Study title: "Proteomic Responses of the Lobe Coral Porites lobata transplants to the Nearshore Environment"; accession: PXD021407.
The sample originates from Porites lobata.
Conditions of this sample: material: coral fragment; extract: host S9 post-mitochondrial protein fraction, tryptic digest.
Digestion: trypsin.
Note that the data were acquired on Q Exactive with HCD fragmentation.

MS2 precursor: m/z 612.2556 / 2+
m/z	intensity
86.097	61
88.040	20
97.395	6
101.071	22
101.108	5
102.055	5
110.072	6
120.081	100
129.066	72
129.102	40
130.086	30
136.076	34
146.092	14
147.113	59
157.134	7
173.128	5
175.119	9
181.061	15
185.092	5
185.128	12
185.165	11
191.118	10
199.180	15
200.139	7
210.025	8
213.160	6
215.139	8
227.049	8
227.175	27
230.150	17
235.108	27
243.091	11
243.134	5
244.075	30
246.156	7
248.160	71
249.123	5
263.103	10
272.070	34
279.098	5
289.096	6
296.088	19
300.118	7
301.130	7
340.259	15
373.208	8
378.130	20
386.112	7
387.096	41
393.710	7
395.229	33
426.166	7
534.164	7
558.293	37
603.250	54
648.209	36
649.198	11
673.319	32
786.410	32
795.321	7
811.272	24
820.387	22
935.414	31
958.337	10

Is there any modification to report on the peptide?
Yes. Modification list: carbamidomethylation on C2.

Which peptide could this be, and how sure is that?
QC(cam)DFDYFTK
How sure: 0.99

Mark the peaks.
88.040 [immonium D], 101.071 [a1], 101.108 [immonium K], 120.081 [immonium F], 129.102 [y1-H2O], 130.086 [y1-NH3], 136.076 [immonium Y], 147.113 [y1], 230.150 [y2-H2O], 235.108 [int(DF-CO)], 248.160 [y2], 249.123 [int(FT)], 263.103 [int(DF)], 272.070 [b2-NH3], 279.098 [int(DY)], 289.096 [b2], 378.130 [int(DFD)], 386.112 [b3-H2O], 387.096 [b3-NH3], 395.229 [y3], 426.166 [int(FDY)], 534.164 [b4-NH3], 558.293 [y4], 603.250 [prec-H2O^2+], 648.209 [b5-H2O], 649.198 [b5-NH3], 673.319 [y5], 811.272 [b6-H2O], 820.387 [y6], 935.414 [y7], 958.337 [b7-H2O]